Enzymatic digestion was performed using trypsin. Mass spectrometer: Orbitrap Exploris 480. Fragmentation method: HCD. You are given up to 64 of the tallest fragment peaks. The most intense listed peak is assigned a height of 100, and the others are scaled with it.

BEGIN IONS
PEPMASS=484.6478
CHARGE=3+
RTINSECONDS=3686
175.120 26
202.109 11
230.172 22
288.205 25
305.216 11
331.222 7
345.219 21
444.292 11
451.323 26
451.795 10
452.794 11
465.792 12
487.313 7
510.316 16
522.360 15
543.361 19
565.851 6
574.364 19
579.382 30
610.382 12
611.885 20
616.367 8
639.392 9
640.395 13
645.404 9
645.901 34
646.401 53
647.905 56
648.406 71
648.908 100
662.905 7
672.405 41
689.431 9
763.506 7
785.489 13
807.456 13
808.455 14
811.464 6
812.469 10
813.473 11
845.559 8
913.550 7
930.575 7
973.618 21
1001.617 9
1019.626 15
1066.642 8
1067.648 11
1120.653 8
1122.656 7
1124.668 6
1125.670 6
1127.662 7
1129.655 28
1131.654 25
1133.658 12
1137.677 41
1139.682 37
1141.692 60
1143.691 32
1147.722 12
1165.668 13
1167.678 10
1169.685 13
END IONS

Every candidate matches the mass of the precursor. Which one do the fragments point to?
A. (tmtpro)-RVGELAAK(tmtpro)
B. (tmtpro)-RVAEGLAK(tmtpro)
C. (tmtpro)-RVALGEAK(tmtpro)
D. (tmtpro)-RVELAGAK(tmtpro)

D

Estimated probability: 0.98
Explained peaks: 305.216 (whole tag), 345.219 (b3 2+), 451.323 (y1), 465.792 (b6 2+), 522.360 (y2), 543.361 (b2-NH3), 579.382 (y3), 672.405 (b3-NH3), 689.431 (b3), 763.506 (y5), 785.489 (b4-NH3), 913.550 (b6-NH3), 930.575 (b6), 973.618 (a7), 1001.617 (b7)